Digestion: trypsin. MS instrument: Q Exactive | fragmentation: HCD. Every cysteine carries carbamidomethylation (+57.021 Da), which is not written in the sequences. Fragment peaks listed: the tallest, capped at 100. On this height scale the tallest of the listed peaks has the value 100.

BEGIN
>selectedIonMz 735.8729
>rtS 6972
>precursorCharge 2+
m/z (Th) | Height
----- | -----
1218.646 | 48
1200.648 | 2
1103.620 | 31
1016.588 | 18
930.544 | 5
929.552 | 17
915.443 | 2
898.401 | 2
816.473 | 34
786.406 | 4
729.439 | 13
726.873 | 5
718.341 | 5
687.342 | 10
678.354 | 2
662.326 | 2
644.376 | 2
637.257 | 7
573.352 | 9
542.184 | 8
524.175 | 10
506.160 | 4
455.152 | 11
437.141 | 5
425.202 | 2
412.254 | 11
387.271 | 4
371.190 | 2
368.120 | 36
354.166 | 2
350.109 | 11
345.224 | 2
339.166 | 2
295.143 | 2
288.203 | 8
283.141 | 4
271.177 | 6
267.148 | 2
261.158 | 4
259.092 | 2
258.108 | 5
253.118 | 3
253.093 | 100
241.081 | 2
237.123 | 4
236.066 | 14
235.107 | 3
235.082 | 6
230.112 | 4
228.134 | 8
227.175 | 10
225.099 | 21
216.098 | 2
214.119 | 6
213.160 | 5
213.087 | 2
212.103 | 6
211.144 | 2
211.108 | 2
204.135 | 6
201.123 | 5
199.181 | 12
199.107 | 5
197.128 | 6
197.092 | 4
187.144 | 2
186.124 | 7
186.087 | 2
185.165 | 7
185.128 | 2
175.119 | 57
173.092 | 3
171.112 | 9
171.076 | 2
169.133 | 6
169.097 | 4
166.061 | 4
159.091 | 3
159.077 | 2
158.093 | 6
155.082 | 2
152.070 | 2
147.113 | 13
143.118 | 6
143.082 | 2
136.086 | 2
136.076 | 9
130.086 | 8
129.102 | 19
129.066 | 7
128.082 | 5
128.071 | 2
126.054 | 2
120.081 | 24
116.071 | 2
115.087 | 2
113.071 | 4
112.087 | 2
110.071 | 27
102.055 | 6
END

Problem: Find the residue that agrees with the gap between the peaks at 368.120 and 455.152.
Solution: Gap of 87.032 observed, consistent with residue mass 87.032 for serine (S).

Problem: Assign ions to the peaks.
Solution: y1 at 175.119; y2 at 288.203; y3 at 387.271; y4 at 573.352; y6 at 729.439; y7 at 816.473; y8 at 929.552; y9 at 1016.588; y10 at 1103.620; y11 at 1218.646; y12^2 at 678.354; b2 at 253.093; b3 at 368.120; b4 at 455.152; b5 at 542.184; y1-NH3 at 158.093; y2-NH3 at 271.177; b2-H2O at 235.082; b3-H2O at 350.109; b4-H2O at 437.141; b5-H2O at 524.175; b6-H2O at 637.257; a2 at 225.099; int(VL-CO) at 185.165; int(SI) at 201.123; int(VL) at 213.160; H immonium at 110.071; R-NH3 immonium at 112.087; W immonium at 159.091

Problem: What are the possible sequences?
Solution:
1. DHDSSISGVWVLR, 99%

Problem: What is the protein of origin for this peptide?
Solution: Eukaryotic translation elongation factor 1 gamma (A0A674GD50), residues 424 to 436; it is shared, with other genes numbering 2.